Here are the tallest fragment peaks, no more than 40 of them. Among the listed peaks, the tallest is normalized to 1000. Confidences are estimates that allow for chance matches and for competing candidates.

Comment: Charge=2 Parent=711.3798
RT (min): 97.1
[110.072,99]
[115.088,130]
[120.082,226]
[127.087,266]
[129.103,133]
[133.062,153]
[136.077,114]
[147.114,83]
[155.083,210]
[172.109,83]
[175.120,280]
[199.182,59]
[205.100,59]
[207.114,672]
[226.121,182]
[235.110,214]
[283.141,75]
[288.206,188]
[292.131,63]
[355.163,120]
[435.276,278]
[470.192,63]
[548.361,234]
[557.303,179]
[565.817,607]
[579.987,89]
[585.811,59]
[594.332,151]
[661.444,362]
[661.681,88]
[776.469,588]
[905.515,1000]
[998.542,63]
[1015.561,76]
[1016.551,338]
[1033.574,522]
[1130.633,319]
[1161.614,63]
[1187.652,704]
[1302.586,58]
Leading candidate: SFGPQEDLLFLR
Conf.: 99%
Alternatives: n/a
Modified residues: none | Calculated mass: 1420.7351 Da | Mass error: +7.0 ppm | Intensity explained: 87% | Backbone bonds with an ion: 10 of 11 | From protein: Acetyl-CoA carboxylase 1 (ACACA, Q13085) | Position in protein: 1690-1701 | Protein's organism: Homo sapiens | Cleavage: one end was not made by the enzyme
Peak identities:
y7+: 905.515
y10+: 1187.652
a2+: 207.114
y9++: 565.817
y6+: 776.469
y8+: 1033.574
y5+: 661.444
y8-NH3+: 1016.551
y9+: 1130.633
y1+: 175.120
y3+: 435.276
internal GP-CO: 127.087
y4+: 548.361
Imm-F: 120.082
b2+: 235.110
internal GP: 155.083
y2+: 288.206
internal PQ: 226.121
y9-NH3++: 557.303
y10++: 594.332
internal PQE: 355.163
y8-H2O+: 1015.561
internal GPQ: 283.141
b3+: 292.131
internal PQED: 470.192
y10-NH3++: 585.811
internal FG: 205.100

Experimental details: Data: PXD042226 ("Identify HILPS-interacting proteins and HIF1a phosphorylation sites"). Species of origin: Homo sapiens. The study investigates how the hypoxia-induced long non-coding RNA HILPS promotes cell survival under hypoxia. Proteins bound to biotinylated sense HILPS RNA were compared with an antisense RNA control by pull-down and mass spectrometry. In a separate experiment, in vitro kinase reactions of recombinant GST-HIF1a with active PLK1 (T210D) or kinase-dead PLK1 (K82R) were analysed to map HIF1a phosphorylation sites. Sample details: material: RNA pull-down eluate; treatment: bait: biotinylated antisense HILPS RNA (control). Digestion enzyme: trypsin. Spectra from Q Exactive, fragmentation method HCD.